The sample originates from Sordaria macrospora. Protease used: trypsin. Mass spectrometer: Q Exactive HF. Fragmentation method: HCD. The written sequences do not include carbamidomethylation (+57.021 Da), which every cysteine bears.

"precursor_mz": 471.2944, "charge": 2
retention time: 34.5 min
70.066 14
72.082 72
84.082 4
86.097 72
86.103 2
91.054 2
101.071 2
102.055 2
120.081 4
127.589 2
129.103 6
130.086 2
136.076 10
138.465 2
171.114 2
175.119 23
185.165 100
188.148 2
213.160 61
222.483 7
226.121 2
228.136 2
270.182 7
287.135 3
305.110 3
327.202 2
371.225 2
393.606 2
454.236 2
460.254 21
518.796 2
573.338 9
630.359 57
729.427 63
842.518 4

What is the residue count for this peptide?
9 residues in total.

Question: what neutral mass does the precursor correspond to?
940.574 Da [(m/z − 1.00728) × 2].

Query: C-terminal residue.
Arginine (R)

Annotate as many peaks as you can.
m/z 72.08: imm(V)
m/z 86.10: imm(L/I)
m/z 102.06: imm(E)
m/z 171.11: int(GL)
m/z 175.12: y1
m/z 185.17: a2
m/z 213.16: b2
m/z 228.14: int(GLG)
m/z 270.18: int(LVG)
m/z 287.14: y2-NH3
m/z 327.20: int(VGLG)
m/z 460.25: y4
m/z 573.34: y5
m/z 630.36: y6
m/z 729.43: y7
m/z 842.52: y8

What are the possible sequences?
VLVGLGVER (99%)

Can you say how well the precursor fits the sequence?
Calculated m/z: 471.2926; error: +3.9 ppm.

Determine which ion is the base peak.
You are looking at a2 at m/z 185.165, which corresponds to the first 2 residues (VL), charge 1+, minus CO.